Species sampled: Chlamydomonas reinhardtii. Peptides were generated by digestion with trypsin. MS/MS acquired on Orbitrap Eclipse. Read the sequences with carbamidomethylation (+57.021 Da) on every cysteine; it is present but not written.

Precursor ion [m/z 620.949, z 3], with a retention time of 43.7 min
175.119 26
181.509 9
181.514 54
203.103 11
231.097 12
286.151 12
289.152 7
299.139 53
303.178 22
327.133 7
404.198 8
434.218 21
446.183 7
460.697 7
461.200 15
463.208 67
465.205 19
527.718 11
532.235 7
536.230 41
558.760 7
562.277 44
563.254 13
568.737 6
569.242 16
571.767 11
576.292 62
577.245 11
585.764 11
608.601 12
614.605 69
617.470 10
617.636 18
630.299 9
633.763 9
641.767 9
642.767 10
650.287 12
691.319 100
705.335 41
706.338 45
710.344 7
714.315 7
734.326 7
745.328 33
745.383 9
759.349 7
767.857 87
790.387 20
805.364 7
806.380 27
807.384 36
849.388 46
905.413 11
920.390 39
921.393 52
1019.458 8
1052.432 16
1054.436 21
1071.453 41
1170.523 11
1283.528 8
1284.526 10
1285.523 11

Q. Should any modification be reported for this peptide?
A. Nope.

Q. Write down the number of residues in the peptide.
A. Length: 14 residues.

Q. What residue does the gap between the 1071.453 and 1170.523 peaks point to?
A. The residue matching the gap of 99.070 is valine (V), residue mass 99.068.

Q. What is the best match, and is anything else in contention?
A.
#1 YYDRFPNDVEQMQR (99%)

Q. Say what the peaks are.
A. 175.119 y1, 286.151 y2-NH3, 299.139 a2, 303.178 y2, 327.133 b2, 434.218 y3, 527.718 b8-NH3^2, 536.230 b8^2, 558.760 y9^2, 562.277 y4, 577.245 b9-NH3^2, 585.764 b9^2, 641.767 b10-NH3^2, 650.287 b10^2, 691.319 y5, 710.344 y11^2, 714.315 b11^2, 745.328 b5, 759.349 y12-NH3^2, 767.857 y12^2, 790.387 y6, 849.388 y13^2, 905.413 y7, 1019.458 y8, 1054.436 b8-NH3, 1071.453 b8, 1170.523 b9
Looks chimeric with: FTHGFSGADMTEICQR/3 at m/z 619.61, with 463.208 y3, 576.292 y4, 705.335 y5, 734.326 b7, 805.364 b8, 806.380 y6, 920.390 b9